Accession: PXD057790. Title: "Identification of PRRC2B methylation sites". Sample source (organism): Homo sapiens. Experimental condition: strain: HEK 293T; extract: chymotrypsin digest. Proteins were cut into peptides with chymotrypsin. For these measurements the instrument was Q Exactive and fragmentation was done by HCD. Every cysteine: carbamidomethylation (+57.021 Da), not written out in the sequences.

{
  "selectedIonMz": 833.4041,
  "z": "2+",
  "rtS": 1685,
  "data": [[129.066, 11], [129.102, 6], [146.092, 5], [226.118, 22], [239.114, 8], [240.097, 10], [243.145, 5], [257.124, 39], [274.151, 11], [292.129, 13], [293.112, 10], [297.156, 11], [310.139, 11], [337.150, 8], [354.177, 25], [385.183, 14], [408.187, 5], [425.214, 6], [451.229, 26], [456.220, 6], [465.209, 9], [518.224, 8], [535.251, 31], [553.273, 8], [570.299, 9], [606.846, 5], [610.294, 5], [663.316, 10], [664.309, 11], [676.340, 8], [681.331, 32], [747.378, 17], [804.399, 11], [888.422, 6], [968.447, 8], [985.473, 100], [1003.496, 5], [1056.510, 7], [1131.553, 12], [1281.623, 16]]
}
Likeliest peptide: GAQQPQAPPQQPQQY
Probability correct: 99%
Modifications: none
Molecular formula: C72H108N22O24
Monoisotopic mass: 1664.7907 Da
Mass error: +1.8 ppm
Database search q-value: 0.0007
Source protein: Protein TFG (TFG, Q92734)
Organism: Homo sapiens
Precursor neutral mass: 1664.794 Da
Stretches of unproven order: G1-A2, P5-Q6, P9-Q10, P12-Q13, Q14-Y15
Fragment ions:
310.139  y(2)+
535.251  y(4)+
663.316  y(5)+
888.422  y(7)+
985.473  y(8)+
1056.510  y(9)+
1281.623  y(11)+
129.066  b(2)+
257.124  b(3)+
385.183  b(4)+
610.294  b(6)+
681.331  b(7)+
1003.496  b(10)+
1131.553  b(11)+
292.129  y(2)-H2O+
293.112  y(2)-NH3+
518.224  y(4)-NH3+
968.447  y(8)-NH3+
239.114  b(3)-H2O+
240.097  b(3)-NH3+
465.209  b(5)-NH3+
664.309  b(7)-NH3+
226.118  int(QP)
297.156  int(PQA)
354.177  int(QQP)
425.214  int(AQQP)
451.229  int(PPQQ)
676.340  int(PPQQPQ)